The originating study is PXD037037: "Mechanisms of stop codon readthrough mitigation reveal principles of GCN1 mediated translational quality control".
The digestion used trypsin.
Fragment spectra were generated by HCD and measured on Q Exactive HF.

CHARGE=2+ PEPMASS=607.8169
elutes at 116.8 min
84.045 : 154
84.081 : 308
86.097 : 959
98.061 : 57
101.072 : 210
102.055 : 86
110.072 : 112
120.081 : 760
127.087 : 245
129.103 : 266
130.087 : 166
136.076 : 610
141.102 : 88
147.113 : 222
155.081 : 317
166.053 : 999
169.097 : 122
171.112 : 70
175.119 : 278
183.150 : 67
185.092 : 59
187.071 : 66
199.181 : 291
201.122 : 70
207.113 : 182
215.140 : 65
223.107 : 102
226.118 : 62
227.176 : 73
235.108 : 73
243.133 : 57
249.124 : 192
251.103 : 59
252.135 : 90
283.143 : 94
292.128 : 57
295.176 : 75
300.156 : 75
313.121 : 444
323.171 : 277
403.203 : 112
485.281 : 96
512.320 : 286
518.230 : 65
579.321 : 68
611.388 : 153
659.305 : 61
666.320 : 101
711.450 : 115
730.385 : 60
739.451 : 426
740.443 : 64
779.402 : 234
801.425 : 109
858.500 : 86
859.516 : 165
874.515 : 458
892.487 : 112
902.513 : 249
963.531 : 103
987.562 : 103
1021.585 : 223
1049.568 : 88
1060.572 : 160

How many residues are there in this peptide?
9 residues long.

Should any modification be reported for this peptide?
Yes. On the peptide: oxidation on M9.

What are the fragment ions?
y1 +M(ox) at 166.053, y2 +F at 313.121, b4 at 512.320, b5 +V at 611.388, b6 +Q at 739.451, b7 +Y at 902.513, b8 +F at 1049.568, y2-CH4SO at 249.124, a6 at 711.450, a7 at 874.515, a8 at 1021.585, int. LL-CO at 199.181, int. LE-CO at 215.140, int. LL at 227.176, int. LE at 243.133, int. QY at 292.128, imm(E-H2O) at 84.045, imm(L/I) at 86.097, imm(Q) at 101.072, imm(E) at 102.055, imm(F) at 120.081, imm(Y) at 136.076

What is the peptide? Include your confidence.
1) RLLEVQYFM(ox) - firm, 99%

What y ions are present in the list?
y1 and y2.